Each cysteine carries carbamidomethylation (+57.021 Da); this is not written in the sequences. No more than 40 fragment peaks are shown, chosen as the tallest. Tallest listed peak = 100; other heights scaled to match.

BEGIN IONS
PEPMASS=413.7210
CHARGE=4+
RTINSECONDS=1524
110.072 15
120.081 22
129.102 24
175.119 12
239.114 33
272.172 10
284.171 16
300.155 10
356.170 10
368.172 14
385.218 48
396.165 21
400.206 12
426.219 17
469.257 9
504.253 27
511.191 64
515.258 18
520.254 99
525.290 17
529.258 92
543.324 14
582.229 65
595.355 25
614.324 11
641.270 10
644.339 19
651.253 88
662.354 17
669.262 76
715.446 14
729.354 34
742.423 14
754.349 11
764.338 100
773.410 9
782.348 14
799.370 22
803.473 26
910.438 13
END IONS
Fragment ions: 284.171 [y2+] | 385.218 [y3+] | 595.355 [y5+] | 742.423 [y6+] | 396.165 [b3+] | 511.191 [b4+] | 582.229 [b5+] | 669.262 [b6+] | 782.348 [b7+] | 910.438 [b8+] | 529.258 [b9++] | 129.102 [y1-H2O+] | 651.253 [b6-H2O+] | 764.338 [b7-H2O+] | 520.254 [b9-H2O++] | 368.172 [a3+] | 641.270 [a6+] | 754.349 [a7+] | 239.114 [int(TH)] | 110.072 [imm(H)] | 120.081 [imm(F)]
Putative peptide: [Gln->pyro-Glu]-QFHDASIKFPITHK - 99%
Modified residues: cyclisation to pyroglutamate on the N-terminus
Bonds covered: 9 of 13
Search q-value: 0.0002
Protein: 60S ribosomal protein L18a (PPAR00522_LOCUS14045, A0A7S0YJ75)
Residues: 146-159
Order not shown by the fragments: Q1-H3, P10-I11, H13-K14

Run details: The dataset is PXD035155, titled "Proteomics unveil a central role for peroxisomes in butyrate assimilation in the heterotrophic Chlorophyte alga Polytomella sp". Taxonomy: Polytomella sp. SAG 198.80. Experimental condition: strain: SAG 198.80; material: cells; medium: HAP medium with acetate (1 gC/L); time: exponential growth phase. Enzymatic digestion was performed using trypsin. Instrument | Q Exactive HF.